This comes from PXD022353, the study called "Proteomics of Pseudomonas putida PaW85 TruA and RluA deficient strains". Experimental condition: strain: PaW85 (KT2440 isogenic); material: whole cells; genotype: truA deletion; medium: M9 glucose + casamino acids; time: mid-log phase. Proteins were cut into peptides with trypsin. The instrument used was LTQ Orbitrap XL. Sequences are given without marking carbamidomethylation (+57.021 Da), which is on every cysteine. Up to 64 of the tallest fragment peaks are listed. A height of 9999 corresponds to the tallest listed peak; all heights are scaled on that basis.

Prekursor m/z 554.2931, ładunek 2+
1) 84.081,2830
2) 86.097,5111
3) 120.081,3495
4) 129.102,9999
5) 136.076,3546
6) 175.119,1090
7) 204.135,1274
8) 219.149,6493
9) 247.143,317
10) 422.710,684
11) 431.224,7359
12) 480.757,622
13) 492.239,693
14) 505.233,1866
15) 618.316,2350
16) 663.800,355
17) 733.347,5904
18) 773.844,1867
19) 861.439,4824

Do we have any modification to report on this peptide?
The answer is no.

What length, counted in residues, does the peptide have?
Its length is 10 residues.

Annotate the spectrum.
175.119 [y1] | 505.233 [y5] | 618.316 [y6] | 733.347 [y7] | 861.439 [y8] | 431.224 [y8²⁺] | 480.757 [y9²⁺] | 247.143 [b2] | 422.710 [y8-NH3²⁺] | 219.149 [a2] | 84.081 [Imm-K-NH3] | 86.097 [Imm-L/I] | 120.081 [Imm-F]

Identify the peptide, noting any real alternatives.
FVKDLSGGER
ID confidence: 99%

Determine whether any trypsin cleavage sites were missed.
Cleavage was missed after K3, for a total of 1.